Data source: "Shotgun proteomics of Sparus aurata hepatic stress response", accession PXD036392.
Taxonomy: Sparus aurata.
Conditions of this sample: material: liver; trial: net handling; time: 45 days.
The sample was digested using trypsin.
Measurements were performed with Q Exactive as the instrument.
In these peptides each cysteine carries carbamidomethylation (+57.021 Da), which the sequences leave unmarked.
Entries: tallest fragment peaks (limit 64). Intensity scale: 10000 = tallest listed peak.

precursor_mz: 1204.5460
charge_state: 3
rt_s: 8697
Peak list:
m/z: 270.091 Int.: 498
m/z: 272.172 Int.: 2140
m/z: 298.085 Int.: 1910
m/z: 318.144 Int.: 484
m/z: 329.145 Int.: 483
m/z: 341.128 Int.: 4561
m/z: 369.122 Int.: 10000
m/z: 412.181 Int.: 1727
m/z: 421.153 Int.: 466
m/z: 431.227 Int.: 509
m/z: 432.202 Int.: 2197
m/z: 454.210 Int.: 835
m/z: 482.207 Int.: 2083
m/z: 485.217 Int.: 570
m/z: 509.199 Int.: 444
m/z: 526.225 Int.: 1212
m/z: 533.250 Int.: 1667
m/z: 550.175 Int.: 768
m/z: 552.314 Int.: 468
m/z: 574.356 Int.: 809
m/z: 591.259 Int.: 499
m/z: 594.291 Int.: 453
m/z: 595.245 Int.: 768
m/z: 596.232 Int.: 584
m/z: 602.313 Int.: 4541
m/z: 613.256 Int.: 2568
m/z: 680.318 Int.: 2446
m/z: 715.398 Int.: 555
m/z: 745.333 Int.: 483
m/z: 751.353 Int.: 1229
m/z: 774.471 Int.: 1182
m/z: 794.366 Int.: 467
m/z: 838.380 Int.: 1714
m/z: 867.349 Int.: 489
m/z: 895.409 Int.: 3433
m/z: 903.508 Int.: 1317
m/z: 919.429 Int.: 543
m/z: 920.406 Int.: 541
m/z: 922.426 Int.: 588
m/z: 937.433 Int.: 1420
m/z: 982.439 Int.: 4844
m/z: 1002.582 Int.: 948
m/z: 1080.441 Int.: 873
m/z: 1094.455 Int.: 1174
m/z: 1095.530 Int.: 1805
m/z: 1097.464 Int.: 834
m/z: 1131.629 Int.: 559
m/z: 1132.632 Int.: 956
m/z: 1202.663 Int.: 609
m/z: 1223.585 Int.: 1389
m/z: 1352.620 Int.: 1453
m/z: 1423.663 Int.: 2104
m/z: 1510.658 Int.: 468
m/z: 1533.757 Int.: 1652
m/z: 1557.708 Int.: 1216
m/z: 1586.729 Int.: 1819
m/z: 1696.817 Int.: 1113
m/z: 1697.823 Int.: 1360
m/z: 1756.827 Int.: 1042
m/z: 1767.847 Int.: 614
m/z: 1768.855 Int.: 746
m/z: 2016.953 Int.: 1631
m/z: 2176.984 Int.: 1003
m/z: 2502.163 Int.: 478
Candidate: CPGALPEGQNSPQVCPYGLYAEQLSGSAFTCPR
P(correct): 0.99
PTMs: only the fixed ones; Calculated monoisotopic mass: 3610.6279 Da; Precursor mass error: -3.3 ppm; Intensity explained: 47%; Protein: Homogentisate 1,2-dioxygenase (HGD, A0A671WMF0); Residues: 21-53; Measured neutral mass: 3610.616 Da; Stretches of unproven order: C1-V14, P16-Y17, G18-L19, P32-R33
Interpreted peaks:
272.172,y2
318.144,internal PYG
329.145,internal AEQ
412.181,internal PEGQ
421.153,internal CPY
431.227,internal PYGL
432.202,y3
485.217,internal PQVC
526.225,internal PEGQN
533.250,y4
594.291,internal PYGLY
613.256,internal PEGQNS
680.318,y5
745.333,internal PQVCPY
751.353,y6
838.380,y7
895.409,y8
982.439,y9
1094.455,b11-NH3
1095.530,y10
1223.585,y11
1352.620,y12
1423.663,y13
1586.729,y14
1756.827,y16
2016.953,y18
2176.984,y19